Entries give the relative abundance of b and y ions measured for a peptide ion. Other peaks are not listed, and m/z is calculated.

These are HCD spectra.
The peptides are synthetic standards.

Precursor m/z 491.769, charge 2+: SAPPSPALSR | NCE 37
- 159.08 [5.0%] = b2
- 175.12 [6.0%] = y1
- 256.13 [2.0%] = b3
- 262.15 [2.0%] = y2
- 272.17 [29.0%] = y5(2+)
- 315.68 [5.0%] = y6(2+)
- 353.18 [2.0%] = b4
- 364.21 [29.0%] = y7(2+)
- 375.24 [4.0%] = y3
- 412.73 [75.0%] = y8(2+)
- 446.27 [7.0%] = y4
- 543.32 [51.0%] = y5
- 630.36 [31.0%] = y6
- 727.41 [100.0%] = y7
- 824.46 [14.0%] = y8

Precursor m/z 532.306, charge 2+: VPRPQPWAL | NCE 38
- 132.10 [27.0%] = y1
- 197.13 [2.0%] = b2
- 203.14 [14.0%] = y2
- 225.64 [1.0%] = b4(2+)
- 289.67 [23.0%] = b5(2+)
- 338.20 [3.0%] = b6(2+)
- 353.23 [10.0%] = b3
- 431.24 [4.0%] = b7(2+)
- 450.28 [2.0%] = b4
- 466.76 [6.0%] = b8(2+)
- 486.27 [3.0%] = y4
- 578.34 [100.0%] = b5
- 675.39 [5.0%] = b6
- 861.47 [21.0%] = b7
- 867.48 [2.0%] = y7
- 932.51 [10.0%] = b8
- 964.54 [8.0%] = y8

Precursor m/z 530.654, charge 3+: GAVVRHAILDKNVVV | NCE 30
- 118.09 [28.9%] = y1
- 129.07 [8.9%] = b2
- 217.15 [28.9%] = y2
- 228.13 [13.3%] = b3
- 310.68 [31.1%] = b6(2+)
- 327.20 [2.2%] = b4
- 346.20 [86.7%] = b7(2+)
- 402.75 [53.3%] = b8(2+)
- 430.27 [2.2%] = y4
- 459.29 [24.4%] = b9(2+)
- 483.30 [8.9%] = b5
- 516.80 [24.4%] = b10(2+)
- 558.36 [2.2%] = y5
- 580.85 [40.0%] = b11(2+)
- 620.36 [28.9%] = b6
- 632.38 [4.4%] = y11(2+)
- 637.87 [64.5%] = b12(2+)
- 681.91 [20.0%] = y12(2+)
- 687.40 [100.0%] = b13(2+)
- 691.40 [28.9%] = b7
- 731.45 [13.3%] = y13(2+)
- 736.94 [35.5%] = b14(2+)
- 786.47 [20.0%] = y7
- 804.48 [15.6%] = b8
- 899.56 [6.7%] = y8
- 917.57 [8.9%] = b9
- 1032.59 [8.9%] = b10

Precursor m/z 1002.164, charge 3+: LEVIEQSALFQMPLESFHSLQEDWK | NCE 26
- 147.11 [5.0%] = y1
- 243.13 [100.0%] = b2
- 333.19 [39.0%] = y2
- 342.20 [85.0%] = b3
- 448.22 [5.0%] = y3
- 455.29 [12.0%] = b4
- 577.26 [4.0%] = y4
- 584.33 [8.0%] = b5
- 638.80 [4.0%] = y10(2+)
- 703.32 [2.0%] = y11(2+)
- 705.32 [7.0%] = y5
- 712.39 [8.0%] = b6
- 799.42 [5.0%] = b7
- 808.39 [40.0%] = y13(2+)
- 818.40 [5.0%] = y6
- 870.46 [7.0%] = b8
- 873.91 [20.0%] = y14(2+)
- 905.44 [14.0%] = y7
- 937.94 [10.0%] = y15(2+)
- 983.54 [5.0%] = b9
- 1011.47 [34.0%] = y16(2+)
- 1042.50 [10.0%] = y8
- 1068.02 [26.0%] = y17(2+)
- 1094.04 [2.0%] = b19(2+)
- 1103.54 [19.0%] = y18(2+)
- 1130.61 [2.0%] = b10
- 1147.05 [33.0%] = y19(2+)
- 1189.56 [6.0%] = y9
- 1211.08 [21.0%] = y20(2+)
- 1275.60 [31.0%] = y21(2+)
- 1276.60 [37.0%] = y10
- 1332.14 [17.0%] = y22(2+)
- 1381.68 [3.0%] = y23(2+)
- 1389.71 [4.0%] = b12
- 1405.64 [5.0%] = y11
- 1429.69 [2.0%] = b24(2+)
- 1518.72 [2.0%] = y12
- 1615.78 [34.0%] = y13
- 1746.82 [9.0%] = y14
- 1874.87 [4.0%] = y15

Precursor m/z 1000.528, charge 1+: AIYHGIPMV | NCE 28
- 346.18 [4.0%] = y3
- 459.26 [1.0%] = y4
- 485.25 [11.0%] = b4
- 542.27 [61.0%] = b5
- 653.34 [6.0%] = y6
- 655.36 [100.0%] = b6
- 816.41 [3.0%] = y7
- 883.45 [6.0%] = b8

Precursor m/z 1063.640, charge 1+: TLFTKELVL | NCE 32
- 215.14 [43.0%] = b2
- 362.21 [45.0%] = b3
- 463.26 [35.0%] = b4
- 591.35 [20.0%] = b5
- 720.39 [100.0%] = b6
- 833.48 [73.0%] = b7
- 932.55 [22.0%] = b8

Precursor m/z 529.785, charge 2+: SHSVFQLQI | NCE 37
- 132.10 [33.0%] = y1
- 225.10 [97.0%] = b2
- 260.16 [13.0%] = y2
- 279.64 [9.0%] = b5(2+)
- 312.13 [72.0%] = b3
- 343.67 [8.0%] = b6(2+)
- 373.24 [3.0%] = y3
- 411.20 [84.0%] = b4
- 558.27 [100.0%] = b5
- 686.33 [93.0%] = b6
- 799.41 [17.0%] = b7
- 927.47 [3.0%] = b8

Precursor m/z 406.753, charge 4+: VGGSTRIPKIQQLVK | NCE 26
- 147.11 [5.0%] = y1
- 157.10 [1.0%] = b2
- 246.18 [1.0%] = y2
- 364.74 [1.0%] = y6(2+)
- 470.96 [1.0%] = y12(3+)
- 477.31 [2.0%] = y8(2+)
- 489.97 [12.0%] = y13(3+)
- 508.98 [100.0%] = y14(3+)
- 615.38 [2.0%] = y5
- 689.91 [2.0%] = b13(2+)
- 728.47 [2.0%] = y6

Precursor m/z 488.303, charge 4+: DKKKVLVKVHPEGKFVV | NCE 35
- 118.09 [51.0%] = y1
- 217.15 [19.0%] = y2
- 244.13 [18.0%] = b2
- 250.66 [5.0%] = b4(2+)
- 300.20 [10.0%] = b5(2+)
- 356.74 [16.0%] = b6(2+)
- 372.22 [11.0%] = b3
- 388.22 [100.0%] = y7(2+)
- 392.59 [11.0%] = b10(3+)
- 406.27 [7.0%] = b7(2+)
- 413.58 [2.0%] = y11(3+)
- 451.27 [6.0%] = y12(3+)
- 456.75 [7.0%] = y8(2+)
- 467.96 [4.0%] = b12(3+)
- 484.30 [11.0%] = y13(3+)
- 486.96 [1.0%] = b13(3+)
- 500.32 [9.0%] = b4
- 506.28 [2.0%] = y9(2+)
- 519.86 [5.0%] = b9(2+)
- 527.00 [5.0%] = y14(3+)
- 529.66 [13.0%] = b14(3+)
- 549.34 [9.0%] = y5
- 569.69 [27.0%] = y15(3+)
- 570.33 [17.0%] = y10(2+)
- 578.69 [15.0%] = b15(3+)
- 588.38 [52.0%] = b10(2+)
- 599.39 [10.0%] = b5
- 611.71 [5.0%] = b16(3+)
- 619.87 [12.0%] = y11(2+)
- 678.38 [9.0%] = y6
- 712.47 [5.0%] = b6
- 725.94 [3.0%] = y13(2+)
- 729.94 [3.0%] = b13(2+)
- 775.43 [14.0%] = y7
- 793.99 [10.0%] = b14(2+)
- 811.54 [6.0%] = b7
- 867.52 [2.0%] = b15(2+)
- 912.49 [2.0%] = y8
- 1038.70 [3.0%] = b9
- 1175.76 [2.0%] = b10

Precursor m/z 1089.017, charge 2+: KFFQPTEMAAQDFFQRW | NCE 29
- 205.10 [16.7%] = y1
- 276.17 [33.3%] = b2
- 361.20 [16.7%] = y2
- 489.26 [91.7%] = y3
- 551.30 [58.3%] = b4
- 636.33 [25.0%] = y4
- 648.35 [8.3%] = b5
- 783.39 [91.7%] = y5
- 813.87 [66.7%] = y13(2+)
- 878.44 [25.0%] = b7
- 898.42 [33.3%] = y6
- 951.44 [8.3%] = y15(2+)
- 986.97 [50.0%] = b16(2+)
- 1009.48 [25.0%] = b8
- 1024.97 [8.3%] = y16(2+)
- 1026.48 [25.0%] = y7
- 1080.52 [100.0%] = b9
- 1097.52 [58.3%] = y8
- 1168.55 [58.3%] = y9
- 1299.59 [41.7%] = y10
- 1394.64 [16.7%] = b12
- 1428.64 [8.3%] = y11
- 1626.74 [41.7%] = y13

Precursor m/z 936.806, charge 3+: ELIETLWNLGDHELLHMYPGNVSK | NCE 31
- 147.11 [6.0%] = y1
- 234.14 [16.0%] = y2
- 243.13 [100.0%] = b2
- 333.21 [6.0%] = y3
- 356.22 [20.0%] = b3
- 447.26 [4.0%] = y4
- 485.26 [8.0%] = b4
- 504.28 [5.0%] = y5
- 516.75 [8.0%] = y9(2+)
- 586.31 [10.0%] = b5
- 601.33 [97.0%] = y6
- 694.36 [2.0%] = y12(2+)
- 699.39 [2.0%] = b6
- 762.89 [12.0%] = y13(2+)
- 764.39 [33.0%] = y7
- 820.40 [2.0%] = y14(2+)
- 832.42 [1.0%] = b14(2+)
- 848.91 [20.0%] = y15(2+)
- 885.47 [1.0%] = b7
- 895.43 [21.0%] = y8
- 905.45 [16.0%] = y16(2+)
- 957.49 [1.0%] = b16(2+)
- 962.47 [28.0%] = y17(2+)
- 999.51 [1.0%] = b8
- 1032.49 [24.0%] = y9
- 1055.51 [49.0%] = y18(2+)
- 1104.54 [2.0%] = b18(2+)
- 1112.05 [16.0%] = y19(2+)
- 1145.58 [11.0%] = y10
- 1162.58 [22.0%] = y20(2+)
- 1227.10 [18.0%] = y21(2+)
- 1258.66 [5.0%] = y11
- 1283.64 [8.0%] = y22(2+)
- 1284.65 [8.0%] = b11
- 1387.70 [4.0%] = y12
- 1524.76 [6.0%] = y13
- 1639.79 [1.0%] = y14
- 1696.81 [5.0%] = y15
- 1776.92 [1.0%] = b15
- 1809.90 [1.0%] = y16

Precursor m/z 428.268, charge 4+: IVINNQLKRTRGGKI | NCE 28
- 132.10 [2.0%] = y1
- 213.16 [16.0%] = b2
- 424.26 [2.0%] = y11(3+)
- 458.30 [2.0%] = y8(2+)
- 462.28 [19.0%] = y12(3+)
- 499.97 [100.0%] = y13(3+)
- 514.84 [2.0%] = y9(2+)
- 532.99 [36.0%] = y14(3+)
- 578.87 [3.0%] = y10(2+)
- 635.89 [16.0%] = y11(2+)
- 692.91 [71.0%] = y12(2+)
- 749.45 [7.0%] = y13(2+)